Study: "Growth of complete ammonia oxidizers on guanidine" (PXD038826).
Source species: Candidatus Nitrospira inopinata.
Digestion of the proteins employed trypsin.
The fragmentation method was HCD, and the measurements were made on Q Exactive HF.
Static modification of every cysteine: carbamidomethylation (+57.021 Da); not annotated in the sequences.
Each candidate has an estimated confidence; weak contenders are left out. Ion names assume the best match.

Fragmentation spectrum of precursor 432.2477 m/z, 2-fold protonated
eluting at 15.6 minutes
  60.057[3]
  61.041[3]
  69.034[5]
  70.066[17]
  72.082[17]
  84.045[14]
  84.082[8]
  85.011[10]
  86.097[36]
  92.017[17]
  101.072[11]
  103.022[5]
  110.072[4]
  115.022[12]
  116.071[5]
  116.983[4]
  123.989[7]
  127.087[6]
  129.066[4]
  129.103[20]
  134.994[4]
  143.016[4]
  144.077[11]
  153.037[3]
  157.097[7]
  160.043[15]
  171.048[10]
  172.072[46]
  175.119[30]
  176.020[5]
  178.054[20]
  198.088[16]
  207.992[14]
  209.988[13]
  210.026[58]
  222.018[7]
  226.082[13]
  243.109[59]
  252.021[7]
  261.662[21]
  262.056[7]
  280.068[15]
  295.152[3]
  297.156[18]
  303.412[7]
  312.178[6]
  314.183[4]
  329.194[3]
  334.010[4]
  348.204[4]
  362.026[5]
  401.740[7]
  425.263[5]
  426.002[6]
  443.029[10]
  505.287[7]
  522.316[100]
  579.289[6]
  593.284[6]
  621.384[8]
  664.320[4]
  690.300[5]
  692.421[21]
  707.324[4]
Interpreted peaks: 175.119 = y1; 312.178 = y2; 425.263 = y3; 522.316 = y4; 261.662 = y4^2; 621.384 = y5; 692.421 = y6; 172.072 = b1; 243.109 = b2; 295.152 = y2-17; 505.287 = y4-17; 226.082 = b2-17; 144.077 = a1; 314.183 = a3; 348.204 = int. PLH; 70.066 = P immonium; 72.082 = V immonium; 84.045 = Q-17 immonium; 86.097 = L/I immonium; 101.072 = Q immonium; 110.072 = H immonium
Best hit: [Carbamyl]-QAVPLHR
Est. probability: 0.90
Monoisotopic mass: 862.4773 Da
Intensity explained: 53%
Backbone bonds with an ion: 6 of 6
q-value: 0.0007
Order taken from the database: none